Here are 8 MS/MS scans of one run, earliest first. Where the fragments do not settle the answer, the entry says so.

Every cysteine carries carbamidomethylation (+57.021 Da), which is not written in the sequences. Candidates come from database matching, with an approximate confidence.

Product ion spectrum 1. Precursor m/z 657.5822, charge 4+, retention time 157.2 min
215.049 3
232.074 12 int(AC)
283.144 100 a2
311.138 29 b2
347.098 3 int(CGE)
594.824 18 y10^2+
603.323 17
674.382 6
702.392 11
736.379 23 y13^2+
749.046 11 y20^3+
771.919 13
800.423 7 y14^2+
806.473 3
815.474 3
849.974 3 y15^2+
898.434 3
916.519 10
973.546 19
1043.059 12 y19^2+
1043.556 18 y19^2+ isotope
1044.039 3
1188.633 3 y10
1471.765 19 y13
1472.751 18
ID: FYACGESIVKPADGPVEHFYIVK isolated at M+1, probability 90%
Chemical formula: C123H180N28O34S
Intensity explained: 70%
Order not shown by the fragments: F1-Y2, G5-I8, P11-D13, G14-K23

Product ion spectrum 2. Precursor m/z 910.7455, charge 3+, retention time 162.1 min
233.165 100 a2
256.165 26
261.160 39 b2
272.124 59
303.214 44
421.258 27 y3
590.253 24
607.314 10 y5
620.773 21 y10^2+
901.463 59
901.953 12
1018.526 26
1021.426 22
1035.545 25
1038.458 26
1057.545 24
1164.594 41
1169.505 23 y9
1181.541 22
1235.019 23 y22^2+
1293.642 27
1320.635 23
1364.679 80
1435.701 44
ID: FLAQVAEKDAGDDEAM[Oxidation]HYDADFVR isolated at M+1, probability 55%

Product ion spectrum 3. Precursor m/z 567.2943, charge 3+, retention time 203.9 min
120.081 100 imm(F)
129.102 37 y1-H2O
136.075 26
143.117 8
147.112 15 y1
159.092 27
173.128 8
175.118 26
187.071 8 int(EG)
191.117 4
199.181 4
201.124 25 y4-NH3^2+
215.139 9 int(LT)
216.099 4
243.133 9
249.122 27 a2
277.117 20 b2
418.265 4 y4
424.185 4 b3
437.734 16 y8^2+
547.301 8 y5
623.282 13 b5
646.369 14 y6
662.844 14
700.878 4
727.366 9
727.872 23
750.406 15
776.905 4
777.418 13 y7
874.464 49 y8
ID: FEFAQVTPMVEGLTK isolated at M+3, probability 99%
Chemical formula: C78H121N17O23S
Intensity explained: 66%
Order not shown by the fragments: F1-E2, A4-Q5, V6-T7, G12-T14

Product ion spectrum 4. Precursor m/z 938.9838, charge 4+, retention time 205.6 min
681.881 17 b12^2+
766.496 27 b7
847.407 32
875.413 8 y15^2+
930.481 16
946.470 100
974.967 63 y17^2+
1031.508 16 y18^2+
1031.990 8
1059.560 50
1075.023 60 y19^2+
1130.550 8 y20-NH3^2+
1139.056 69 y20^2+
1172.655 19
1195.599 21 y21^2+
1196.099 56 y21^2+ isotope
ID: VGQVLRLPDQQQIQSIAQGEANREVAEQYAAWR isolated at M+1, probability 50%

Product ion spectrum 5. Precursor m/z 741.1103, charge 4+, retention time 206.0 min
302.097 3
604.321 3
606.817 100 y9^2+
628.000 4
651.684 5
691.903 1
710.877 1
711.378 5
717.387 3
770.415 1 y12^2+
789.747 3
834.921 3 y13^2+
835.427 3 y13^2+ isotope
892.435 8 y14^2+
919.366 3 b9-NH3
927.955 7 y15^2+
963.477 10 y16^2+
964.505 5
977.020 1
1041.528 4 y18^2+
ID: NTTTDQFAGVAADEIVDPRPWCEIVR isolated at M+1, probability 70%; NTTTDQFAGVAADELVDPRPWCEIVR isolated at M+1, probability 15%; NTTTDQFAGVAADEVIDPRPWCEIVR isolated at M+1, probability 5%

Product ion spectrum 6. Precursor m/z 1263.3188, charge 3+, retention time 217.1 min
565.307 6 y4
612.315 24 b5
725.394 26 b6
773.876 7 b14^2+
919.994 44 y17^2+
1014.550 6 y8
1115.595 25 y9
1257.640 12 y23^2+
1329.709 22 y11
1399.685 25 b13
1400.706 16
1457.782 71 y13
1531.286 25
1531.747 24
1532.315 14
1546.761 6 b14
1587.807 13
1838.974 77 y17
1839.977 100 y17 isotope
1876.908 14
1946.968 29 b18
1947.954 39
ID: VVFEHITTSDAAQFVTEAPANVGATITAQHLLYNR isolated at M+3, probability 90%
Chemical formula: C169H262N46O53
Intensity explained: 77%
Order not shown by the fragments: V1-H5, T7-A12, V15-A18, P19-V22, G23-A24, T25-I26, A28-L31, L32-R35

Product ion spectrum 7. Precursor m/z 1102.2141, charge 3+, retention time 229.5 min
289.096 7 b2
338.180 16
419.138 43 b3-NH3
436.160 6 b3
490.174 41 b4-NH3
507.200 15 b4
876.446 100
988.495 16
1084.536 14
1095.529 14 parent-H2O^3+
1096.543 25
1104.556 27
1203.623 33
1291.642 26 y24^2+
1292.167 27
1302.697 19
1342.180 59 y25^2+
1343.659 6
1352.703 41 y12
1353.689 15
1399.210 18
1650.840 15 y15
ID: QCFAITGSINQFGEVQAVGGVNEKIEGFFR isolated at M+2, probability 60%

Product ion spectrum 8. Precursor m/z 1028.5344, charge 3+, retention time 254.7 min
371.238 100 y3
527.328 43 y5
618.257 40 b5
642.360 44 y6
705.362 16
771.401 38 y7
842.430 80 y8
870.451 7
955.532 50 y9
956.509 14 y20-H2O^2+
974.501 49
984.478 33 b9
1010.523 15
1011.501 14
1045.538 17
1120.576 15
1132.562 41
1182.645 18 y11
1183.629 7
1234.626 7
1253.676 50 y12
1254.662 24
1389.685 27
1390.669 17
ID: MTEQQPVAVLGGGSFGTAVANLLAEN[Deamidated]GVPVR, probability 90%
Chemical formula: C134H219N37O44S
Precursor mass error: +1.8 ppm
Intensity explained: 67%
Order not shown by the fragments: M1-Q5, P6-V9, L10-V19, N21-L22, G27-V28, P29-R31

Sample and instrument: Sample organism: Pseudomonas putida KT2440. Cleavage enzyme: trypsin. Spectra were acquired on LTQ Orbitrap XL.